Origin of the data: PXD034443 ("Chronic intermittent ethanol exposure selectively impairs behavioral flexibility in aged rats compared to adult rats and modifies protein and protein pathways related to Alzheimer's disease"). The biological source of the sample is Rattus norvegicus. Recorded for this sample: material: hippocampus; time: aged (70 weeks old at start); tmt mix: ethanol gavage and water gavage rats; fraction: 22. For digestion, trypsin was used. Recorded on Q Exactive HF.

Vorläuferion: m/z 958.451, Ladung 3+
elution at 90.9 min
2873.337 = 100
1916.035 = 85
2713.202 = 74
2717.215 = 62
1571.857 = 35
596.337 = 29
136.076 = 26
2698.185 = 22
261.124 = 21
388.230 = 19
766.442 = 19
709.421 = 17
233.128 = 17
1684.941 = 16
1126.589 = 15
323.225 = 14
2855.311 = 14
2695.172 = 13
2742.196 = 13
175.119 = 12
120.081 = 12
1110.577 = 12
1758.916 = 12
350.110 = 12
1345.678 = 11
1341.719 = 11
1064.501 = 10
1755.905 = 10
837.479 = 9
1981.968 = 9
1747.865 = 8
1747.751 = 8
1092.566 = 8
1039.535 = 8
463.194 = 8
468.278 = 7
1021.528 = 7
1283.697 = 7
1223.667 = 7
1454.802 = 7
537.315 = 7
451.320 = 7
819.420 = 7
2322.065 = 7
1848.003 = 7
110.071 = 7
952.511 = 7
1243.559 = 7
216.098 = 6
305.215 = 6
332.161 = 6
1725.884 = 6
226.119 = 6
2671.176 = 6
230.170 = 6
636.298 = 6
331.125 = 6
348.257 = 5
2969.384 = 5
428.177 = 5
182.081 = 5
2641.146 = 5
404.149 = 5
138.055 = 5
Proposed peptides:
1. (tmtpro)-SC(cam)PTC(cam)TDSLLNGDFTIVYDVNR plus a sodium ion in place of a proton (+21.982 Da), site not determined	possible
Observed mass: 2872.331 Da
Explained peaks:
2873.337 = 100 precursor
1916.035 = 85 unknown
2713.202 = 74 unknown
2717.215 = 62 unknown
1571.857 = 35 unknown
596.337 = 29 unknown
136.076 = 26 imm Y
2698.185 = 22 unknown
261.124 = 21 unknown
388.230 = 19 y3
766.442 = 19 unknown
709.421 = 17 unknown
233.128 = 17 unknown
1684.941 = 16 unknown
1126.589 = 15 y9
323.225 = 14 unknown
2855.311 = 14 unknown
2695.172 = 13 unknown
2742.196 = 13 unknown
175.119 = 12 y1
120.081 = 12 imm F
1110.577 = 12 unknown
1758.916 = 12 unknown
350.110 = 12 unknown
1345.678 = 11 unknown
1341.719 = 11 unknown
1064.501 = 10 unknown
1755.905 = 10 unknown
837.479 = 9 unknown
1981.968 = 9 unknown
1747.865 = 8 unknown
1747.751 = 8 b13
1092.566 = 8 unknown
1039.535 = 8 unknown
463.194 = 8 unknown
468.278 = 7 unknown
1021.528 = 7 unknown
1283.697 = 7 unknown
1223.667 = 7 unknown
1454.802 = 7 unknown
537.315 = 7 unknown
451.320 = 7 unknown
819.420 = 7 unknown
2322.065 = 7 y20
1848.003 = 7 unknown
110.071 = 7 unknown
952.511 = 7 unknown
1243.559 = 7 unknown
216.098 = 6 unknown
305.215 = 6 whole tag
332.161 = 6 unknown
1725.884 = 6 y15
226.119 = 6 unknown
2671.176 = 6 unknown
230.170 = 6 unknown
636.298 = 6 unknown
331.125 = 6 unknown
348.257 = 5 unknown
2969.384 = 5 unknown
428.177 = 5 unknown
182.081 = 5 unknown
2641.146 = 5 unknown
404.149 = 5 unknown
138.055 = 5 unknown